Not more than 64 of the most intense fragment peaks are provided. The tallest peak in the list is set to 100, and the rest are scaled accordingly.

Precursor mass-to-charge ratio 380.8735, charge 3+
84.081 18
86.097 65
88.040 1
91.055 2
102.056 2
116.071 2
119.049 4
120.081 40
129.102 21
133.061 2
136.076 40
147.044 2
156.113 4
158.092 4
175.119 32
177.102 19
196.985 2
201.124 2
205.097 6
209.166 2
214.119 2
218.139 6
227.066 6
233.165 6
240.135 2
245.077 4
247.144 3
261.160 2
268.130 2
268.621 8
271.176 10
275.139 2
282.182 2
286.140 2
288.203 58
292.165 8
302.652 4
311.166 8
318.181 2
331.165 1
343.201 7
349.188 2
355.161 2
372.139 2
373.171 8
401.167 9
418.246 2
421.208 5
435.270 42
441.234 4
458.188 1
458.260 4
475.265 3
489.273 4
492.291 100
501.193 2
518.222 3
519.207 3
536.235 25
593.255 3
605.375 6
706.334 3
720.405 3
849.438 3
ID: YKEDLGFIR (prob. 99%)
Formula: C53H81N13O15 | Share of listed intensity explained: 84% | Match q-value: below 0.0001 | Protein: Uncharacterized protein (SMACR_06414, A0A8S8ZIA6) | Protein positions: 146-154 | Observed mass: 1139.599 Da | Order not fixed by the main ion series: none
Fragment matches:
imm(K-NH3) 84.081
imm(L/I) 86.097
imm(D) 88.040
imm(E) 102.056
imm(F) 120.081
imm(Y) 136.076
y1-NH3+ 158.092
y1+ 175.119
int(GF-CO) 177.102
int(GF) 205.097
y3++ 218.139
int(ED-H2O) 227.066
int(FI-CO) 233.165
int(ED) 245.077
int(FI) 261.160
b4++ 268.621
y2-NH3+ 271.176
b2-NH3+ 275.139
int(DLG) 286.140
y2+ 288.203
b2+ 292.165
int(LGF) 318.181
int(KED-H2O) 355.161
int(KED) 373.171
y3-NH3+ 418.246
b3+ 421.208
y3+ 435.270
y4-NH3+ 475.265
y8++ 489.273
y4+ 492.291
b4-H2O+ 518.222
b4-NH3+ 519.207
b4+ 536.235
y5+ 605.375
b6+ 706.334
y6+ 720.405
y7+ 849.438

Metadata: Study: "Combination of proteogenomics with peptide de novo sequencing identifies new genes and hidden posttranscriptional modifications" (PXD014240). The origin of the sample is Sordaria macrospora. Experimental condition: strain: R19027 (wild type); genotype: wild type; genome: PRJNA391581; material: mycelium; time: 7 days; medium: BMM liquid medium; method: trypsin digestion, pH 8. Digest: trypsin.